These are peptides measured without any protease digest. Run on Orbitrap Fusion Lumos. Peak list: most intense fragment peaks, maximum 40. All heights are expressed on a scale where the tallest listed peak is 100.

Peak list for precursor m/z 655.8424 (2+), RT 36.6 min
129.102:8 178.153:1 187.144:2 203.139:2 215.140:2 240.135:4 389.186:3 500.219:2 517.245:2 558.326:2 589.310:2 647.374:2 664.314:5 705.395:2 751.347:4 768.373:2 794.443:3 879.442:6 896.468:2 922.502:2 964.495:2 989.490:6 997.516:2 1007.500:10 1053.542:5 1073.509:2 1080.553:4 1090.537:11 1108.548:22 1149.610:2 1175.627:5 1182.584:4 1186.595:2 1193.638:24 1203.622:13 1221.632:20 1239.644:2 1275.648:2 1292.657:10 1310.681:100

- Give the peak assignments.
  int. TI-CO 187.144, y2 203.139, int. TI 215.140, b2-H2O 240.135, b3 389.186, b4-NH3 500.219, b4 517.245, y6 647.374, b5 664.314, b6 751.347, y7 794.443, b7 879.442, y8 922.502, b8-H2O 989.490, b8 1007.500, y9 1053.542, a9 1080.553, b9-H2O 1090.537, b9 1108.548, y10 1182.584, a10 1193.638, b10-H2O 1203.622, b10 1221.632, prec 1310.681

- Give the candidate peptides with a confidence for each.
  KEMQFSKQTIA (prob. 99%)

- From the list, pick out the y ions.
  y2, y6, y7, y8, y9 and y10.

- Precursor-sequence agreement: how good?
  The calculated m/z is 655.8423, so the error is +0.2 ppm.